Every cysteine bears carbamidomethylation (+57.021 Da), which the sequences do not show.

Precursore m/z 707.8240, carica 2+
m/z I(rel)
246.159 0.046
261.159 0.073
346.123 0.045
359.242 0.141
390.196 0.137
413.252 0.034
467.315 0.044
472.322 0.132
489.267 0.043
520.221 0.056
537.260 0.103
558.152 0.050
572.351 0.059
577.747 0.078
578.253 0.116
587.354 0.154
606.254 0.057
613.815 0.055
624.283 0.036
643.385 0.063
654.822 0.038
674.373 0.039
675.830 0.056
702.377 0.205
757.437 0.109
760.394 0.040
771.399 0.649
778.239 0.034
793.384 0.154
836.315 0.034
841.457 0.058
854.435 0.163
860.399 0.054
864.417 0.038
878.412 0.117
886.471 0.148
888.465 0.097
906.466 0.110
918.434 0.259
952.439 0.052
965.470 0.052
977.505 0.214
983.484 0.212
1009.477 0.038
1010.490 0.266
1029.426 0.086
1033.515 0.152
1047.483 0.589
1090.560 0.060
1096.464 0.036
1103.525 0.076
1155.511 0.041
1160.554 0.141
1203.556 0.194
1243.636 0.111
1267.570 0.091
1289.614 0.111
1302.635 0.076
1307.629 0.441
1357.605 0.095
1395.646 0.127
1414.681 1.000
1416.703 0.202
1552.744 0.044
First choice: FLEM(+31.99)CDDLLAR
Match confidence: 40%
Measured neutral mass: 1413.633 Da
Marked peaks:
  246.159 y2
  261.159 b2
  359.242 y3
  390.196 b3
  472.322 y4
  577.747 y9(2+)
  587.354 y5
  702.377 y6
  1267.570 y10

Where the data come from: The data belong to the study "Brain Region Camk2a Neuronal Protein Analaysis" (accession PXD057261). The sample comes from Mus musculus. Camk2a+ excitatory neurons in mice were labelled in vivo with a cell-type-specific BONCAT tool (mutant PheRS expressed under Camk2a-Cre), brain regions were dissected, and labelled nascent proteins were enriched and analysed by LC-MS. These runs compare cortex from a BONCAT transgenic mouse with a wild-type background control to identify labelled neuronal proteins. Experimental condition: extract: BONCAT-labelled protein enrichment (DBCO beads). Protease for the digest: trypsin. The spectra were recorded on timsTOF Pro.